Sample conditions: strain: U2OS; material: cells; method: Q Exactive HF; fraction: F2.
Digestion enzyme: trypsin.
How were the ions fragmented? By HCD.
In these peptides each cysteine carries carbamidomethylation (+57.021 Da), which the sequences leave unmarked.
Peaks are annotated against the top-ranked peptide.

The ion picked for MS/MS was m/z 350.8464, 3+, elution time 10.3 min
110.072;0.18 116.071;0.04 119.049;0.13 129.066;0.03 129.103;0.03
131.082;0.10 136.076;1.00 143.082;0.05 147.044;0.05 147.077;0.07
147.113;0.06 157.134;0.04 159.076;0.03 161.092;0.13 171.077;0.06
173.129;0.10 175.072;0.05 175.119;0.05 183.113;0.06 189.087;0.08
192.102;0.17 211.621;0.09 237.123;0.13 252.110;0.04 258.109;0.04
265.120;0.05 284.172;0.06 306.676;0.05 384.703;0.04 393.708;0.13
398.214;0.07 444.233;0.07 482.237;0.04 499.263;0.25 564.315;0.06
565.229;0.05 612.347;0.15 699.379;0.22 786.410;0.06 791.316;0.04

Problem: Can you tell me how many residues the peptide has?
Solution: 9 residues long.

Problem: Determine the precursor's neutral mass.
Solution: A neutral mass of 1049.517 Da follows from (m/z − 1.00728) × 3.

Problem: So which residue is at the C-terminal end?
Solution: Lysine, K.

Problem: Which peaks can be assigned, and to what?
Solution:
Y immonium 136.08
y4 499.26
y6 699.38
H immonium 110.07
y5 612.35
a2 237.12
int TS-CO 161.09
y7^2+ 393.71
int TS 189.09
int SS-CO 147.08
y3 398.21
y8^2+ 444.23
y2 284.17
y7 786.41
y1 147.11
int TS-H2O 171.08
int SS 175.07
y5^2+ 306.68
b2 265.12
y4-NH3 482.24
int NH 252.11
y7-H2O^2+ 384.70
y1-H2O 129.10

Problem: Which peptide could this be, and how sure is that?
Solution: YTSSLTNHK, confident, 99%

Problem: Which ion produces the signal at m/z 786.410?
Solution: mz=786.410; ion=y7; description=the last 7 residues (SSLTNHK), charge 1+

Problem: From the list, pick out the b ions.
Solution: b2.

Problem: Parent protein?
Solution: Zinc finger protein 169 (ZNF169, Q14929), residues 301 to 309.